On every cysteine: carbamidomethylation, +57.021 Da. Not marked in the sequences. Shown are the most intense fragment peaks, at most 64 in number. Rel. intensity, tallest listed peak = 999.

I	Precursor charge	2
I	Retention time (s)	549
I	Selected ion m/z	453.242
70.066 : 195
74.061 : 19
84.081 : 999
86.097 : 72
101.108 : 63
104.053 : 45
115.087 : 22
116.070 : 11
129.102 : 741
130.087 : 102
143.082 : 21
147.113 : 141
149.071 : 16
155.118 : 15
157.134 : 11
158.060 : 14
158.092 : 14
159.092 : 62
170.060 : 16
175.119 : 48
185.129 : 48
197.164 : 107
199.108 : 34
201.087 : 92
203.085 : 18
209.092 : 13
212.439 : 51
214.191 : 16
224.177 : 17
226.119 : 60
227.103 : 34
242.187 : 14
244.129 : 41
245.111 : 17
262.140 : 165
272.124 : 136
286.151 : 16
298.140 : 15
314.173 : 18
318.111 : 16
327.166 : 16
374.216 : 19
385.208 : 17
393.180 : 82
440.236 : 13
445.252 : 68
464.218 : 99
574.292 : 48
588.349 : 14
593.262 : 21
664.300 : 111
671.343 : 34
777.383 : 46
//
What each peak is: 84.081 = imm K-NH3, 86.097 = imm L/I, 101.108 = a1, 104.053 = imm M, 129.102 = y1-H2O, 130.087 = y1-NH3, 147.113 = y1, 214.191 = a2, 224.177 = b2-H2O, 242.187 = b2, 244.129 = y2-H2O, 245.111 = y2-NH3, 262.140 = y2, 272.124 = internal AEA, 314.173 = internal IAE, 318.111 = internal AMD, 385.208 = internal IAEA, 393.180 = y3, 464.218 = y4, 593.262 = y5, 664.300 = y6, 777.383 = y7
Best candidate: KIAEAMDK, 0.99
Modifications: none | Elemental formula: C38H68N10O13S | Cleavages seen: 7 of 7 | Neutral mass: 904.469 Da

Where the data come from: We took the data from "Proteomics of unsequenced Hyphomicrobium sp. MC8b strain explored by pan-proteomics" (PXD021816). The sample material stems from Hyphomicrobium sp. MC8b. Experimental condition: strain: MC8b; material: cells; medium: mineral minimal medium; time: exponential phase; genome: PRJEB40967. For digestion, trypsin was used. Note that the instrument was Q Exactive HF.